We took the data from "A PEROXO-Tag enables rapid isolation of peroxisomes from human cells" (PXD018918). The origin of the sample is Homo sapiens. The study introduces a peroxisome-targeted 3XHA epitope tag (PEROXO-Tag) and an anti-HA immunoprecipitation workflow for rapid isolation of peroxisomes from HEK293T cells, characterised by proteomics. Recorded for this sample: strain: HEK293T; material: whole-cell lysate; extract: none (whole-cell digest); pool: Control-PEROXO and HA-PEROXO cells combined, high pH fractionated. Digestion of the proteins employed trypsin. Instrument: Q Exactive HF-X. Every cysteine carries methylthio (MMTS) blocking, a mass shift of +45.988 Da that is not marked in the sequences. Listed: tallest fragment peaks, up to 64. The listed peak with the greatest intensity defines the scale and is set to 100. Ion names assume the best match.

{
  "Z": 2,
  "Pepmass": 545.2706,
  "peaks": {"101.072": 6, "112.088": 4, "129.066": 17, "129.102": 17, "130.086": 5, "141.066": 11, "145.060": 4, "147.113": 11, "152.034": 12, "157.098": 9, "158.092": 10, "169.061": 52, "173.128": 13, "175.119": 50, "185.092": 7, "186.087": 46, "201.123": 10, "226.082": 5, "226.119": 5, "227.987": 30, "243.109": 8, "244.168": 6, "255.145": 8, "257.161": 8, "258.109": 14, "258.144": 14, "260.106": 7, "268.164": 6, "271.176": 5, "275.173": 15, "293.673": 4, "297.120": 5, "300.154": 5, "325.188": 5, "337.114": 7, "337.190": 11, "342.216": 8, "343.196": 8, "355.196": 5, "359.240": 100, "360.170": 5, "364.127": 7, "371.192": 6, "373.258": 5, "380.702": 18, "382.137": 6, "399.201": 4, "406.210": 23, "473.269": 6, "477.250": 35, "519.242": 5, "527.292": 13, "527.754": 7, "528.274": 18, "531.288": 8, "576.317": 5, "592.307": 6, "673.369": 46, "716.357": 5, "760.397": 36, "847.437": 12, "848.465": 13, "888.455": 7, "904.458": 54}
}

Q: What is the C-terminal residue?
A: Lysine [K].

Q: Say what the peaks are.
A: 147.11 is y1 +K, 275.17 is y2 +Q, 406.21 is y3 +M, 477.25 is y4 +A, 576.32 is y5 +V, 673.37 is y6 +P, 337.19 is y6 2+, 760.40 is y7 +S, 380.70 is y7 2+, 847.44 is y8 +S, 904.46 is y9 +G, 186.09 is b2 +GQ, 243.11 is b3 +G, 129.10 is y1-H2O, 130.09 is y1-NH3, 257.16 is y2-H2O, 258.14 is y2-NH3, 169.06 is b2-NH3, 226.08 is b3-NH3, 158.09 is a2, 145.06 is internal-GS, 157.10 is internal-SP-CO, 185.09 is internal-SP, 260.11 is internal-MQ, 268.16 is internal-PVA, 355.20 is internal-SPVA, 371.19 is internal-SSPV, 101.07 is imm. Q

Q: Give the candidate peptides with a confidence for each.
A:
- GQGSSPVAMQK (prob. 0.99)